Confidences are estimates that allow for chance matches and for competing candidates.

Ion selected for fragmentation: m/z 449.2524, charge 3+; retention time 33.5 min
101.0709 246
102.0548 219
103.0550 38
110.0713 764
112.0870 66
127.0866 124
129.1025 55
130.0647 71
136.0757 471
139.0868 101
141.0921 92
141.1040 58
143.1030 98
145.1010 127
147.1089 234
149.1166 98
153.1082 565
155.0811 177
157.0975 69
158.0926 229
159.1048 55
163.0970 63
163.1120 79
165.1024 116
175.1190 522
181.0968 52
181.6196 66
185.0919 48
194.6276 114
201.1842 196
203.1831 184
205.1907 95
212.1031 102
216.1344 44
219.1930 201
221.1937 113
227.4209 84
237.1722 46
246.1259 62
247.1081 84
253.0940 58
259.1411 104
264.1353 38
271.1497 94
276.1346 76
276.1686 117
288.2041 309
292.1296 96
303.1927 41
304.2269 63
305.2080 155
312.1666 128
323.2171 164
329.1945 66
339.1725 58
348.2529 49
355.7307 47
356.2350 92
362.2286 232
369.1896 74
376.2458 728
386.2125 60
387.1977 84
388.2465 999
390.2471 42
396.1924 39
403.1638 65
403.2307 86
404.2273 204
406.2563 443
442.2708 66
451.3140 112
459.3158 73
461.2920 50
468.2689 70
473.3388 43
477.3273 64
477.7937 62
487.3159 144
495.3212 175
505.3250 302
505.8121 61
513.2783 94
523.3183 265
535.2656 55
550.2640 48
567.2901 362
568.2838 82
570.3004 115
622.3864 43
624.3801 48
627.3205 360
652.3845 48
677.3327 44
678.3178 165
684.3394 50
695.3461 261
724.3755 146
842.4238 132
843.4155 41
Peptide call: (+304.21)-AFVPGGPSPGR
Confidence: 99%
PTMs: an iTRAQ 8-plex tag on the N-terminus
Error: -7.7 ppm
Bond coverage: 8 of 10
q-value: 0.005
Residues the ladder does not order: P7-S8, P9-G10
Fragment assignments:
112.0870  Imm-R-NH3
158.0926  y1-NH3
165.1024  y3++
175.1190  y1
212.1031  internal-PGG
312.1666  y3-NH3
329.1945  y3
348.2529  a1
376.2458  b1
495.3212  a2
513.2783  y5
523.3183  b2
570.3004  y6
622.3864  b3
627.3205  y7
724.3755  y8

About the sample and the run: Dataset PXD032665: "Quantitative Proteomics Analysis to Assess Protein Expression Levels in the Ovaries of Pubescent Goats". The sample was prepared from Capra hircus. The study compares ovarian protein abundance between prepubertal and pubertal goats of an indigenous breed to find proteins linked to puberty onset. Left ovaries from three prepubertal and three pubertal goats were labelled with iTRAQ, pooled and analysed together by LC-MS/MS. Conditions of this sample: strain: Anhui white goat; material: ovary; itraq mix: prepubertal and pubertal ovaries. Proteins were cut into peptides with trypsin. The instrument in this experiment was Q Exactive HF.